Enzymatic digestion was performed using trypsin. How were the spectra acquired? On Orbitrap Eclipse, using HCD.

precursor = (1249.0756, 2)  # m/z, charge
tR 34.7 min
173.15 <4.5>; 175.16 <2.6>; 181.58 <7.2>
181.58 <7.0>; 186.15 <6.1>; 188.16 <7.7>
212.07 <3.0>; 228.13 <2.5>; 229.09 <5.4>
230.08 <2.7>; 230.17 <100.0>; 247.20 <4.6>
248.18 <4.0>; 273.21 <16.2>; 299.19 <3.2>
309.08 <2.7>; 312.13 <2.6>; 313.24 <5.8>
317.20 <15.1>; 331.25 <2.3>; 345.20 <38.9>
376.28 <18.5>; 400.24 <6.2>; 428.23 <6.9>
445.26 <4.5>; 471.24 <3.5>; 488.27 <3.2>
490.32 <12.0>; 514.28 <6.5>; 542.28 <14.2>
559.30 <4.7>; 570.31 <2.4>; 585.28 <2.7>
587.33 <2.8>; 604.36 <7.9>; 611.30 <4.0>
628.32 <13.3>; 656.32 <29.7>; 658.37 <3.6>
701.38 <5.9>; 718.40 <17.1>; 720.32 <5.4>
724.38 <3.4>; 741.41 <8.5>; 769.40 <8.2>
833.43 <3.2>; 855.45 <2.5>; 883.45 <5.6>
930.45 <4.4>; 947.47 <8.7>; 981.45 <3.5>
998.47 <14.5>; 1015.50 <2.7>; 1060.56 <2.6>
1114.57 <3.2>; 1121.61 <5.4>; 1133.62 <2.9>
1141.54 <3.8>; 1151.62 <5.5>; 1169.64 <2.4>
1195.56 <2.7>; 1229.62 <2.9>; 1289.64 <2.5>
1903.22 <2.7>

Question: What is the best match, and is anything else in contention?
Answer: [TMT6plex]-DM[Oxidation]NNINDM[Oxidation]NNINDNNNK[TMT6plex], 99%

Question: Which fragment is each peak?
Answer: intact tag at 230.17, a1 at 317.20, b1 at 345.20, y1 at 376.28, b2-CH4SO at 428.23, y2 at 490.32, b3-CH4SO at 542.28, y3-NH3 at 587.33, y3 at 604.36, b4-CH4SO at 656.32, y4-NH3 at 701.38, y4 at 718.40, b4 at 720.32, b5-CH4SO at 769.40, y5 at 833.43, b6-CH4SO at 883.45, y6-NH3 at 930.45, y6 at 947.47, b7-CH4SO at 998.47, y7 at 1060.56

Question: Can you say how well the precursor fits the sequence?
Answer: The theoretical m/z is 1249.0760, which gives an error of -0.3 ppm.